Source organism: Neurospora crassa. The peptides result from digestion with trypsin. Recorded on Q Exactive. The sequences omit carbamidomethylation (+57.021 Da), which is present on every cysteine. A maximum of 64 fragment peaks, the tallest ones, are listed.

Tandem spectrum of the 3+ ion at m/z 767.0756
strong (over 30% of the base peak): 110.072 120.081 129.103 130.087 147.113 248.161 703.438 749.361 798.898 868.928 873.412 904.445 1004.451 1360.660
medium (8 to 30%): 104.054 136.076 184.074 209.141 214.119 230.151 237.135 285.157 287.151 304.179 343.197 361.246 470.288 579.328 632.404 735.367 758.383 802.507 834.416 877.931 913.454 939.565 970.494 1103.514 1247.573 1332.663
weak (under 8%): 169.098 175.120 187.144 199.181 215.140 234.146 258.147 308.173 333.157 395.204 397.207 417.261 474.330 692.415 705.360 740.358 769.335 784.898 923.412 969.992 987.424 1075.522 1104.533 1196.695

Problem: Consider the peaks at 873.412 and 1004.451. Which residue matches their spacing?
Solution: Peak-to-peak difference 131.039; matches methionine (M), residue mass 131.040.

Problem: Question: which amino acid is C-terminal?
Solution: The residue is lysine (K).

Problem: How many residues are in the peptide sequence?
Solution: The peptide has 21 residues.

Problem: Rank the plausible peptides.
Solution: FRLPEDDMVSGLHVASAILTK, confident, 99%

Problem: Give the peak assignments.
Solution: H immonium 110.072, b13 2+ 749.361, y2 248.161, F immonium 120.081, y1-H2O 129.103, y1 147.113, b7 873.412, b12 1360.660, b17-H2O 2+ 904.445, b16-H2O 2+ 868.928, y1-NH3 130.087, b8 1004.451, b14 2+ 798.898, y7 703.438, b15 2+ 834.416, b11 1247.573, y8 802.507, a12 1332.663, b16 2+ 877.931, b6 758.383, y3 361.246, M immonium 104.054, b17 2+ 913.454, y2-H2O 230.151, b2-NH3 287.151, HV internal 237.135, y9 2+ 470.288, b2 304.179, y9 939.565, y6 632.404, HV-CO internal 209.141, b18 2+ M+1 970.494, b9 1103.514, ASAI internal 343.197, b8-NH3 987.424, a9 1075.522, b3 417.261, GLH internal 308.173, y12 1196.695, b18 2+ 969.992, LT internal 215.140, SGLH internal 395.204, y4 474.330, SGL internal 258.147, LT-CO internal 187.144

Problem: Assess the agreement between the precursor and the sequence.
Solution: The calculated m/z comes out at 767.0753, for an error of +0.3 ppm.

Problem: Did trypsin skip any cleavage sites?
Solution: Missed after R2; count 1.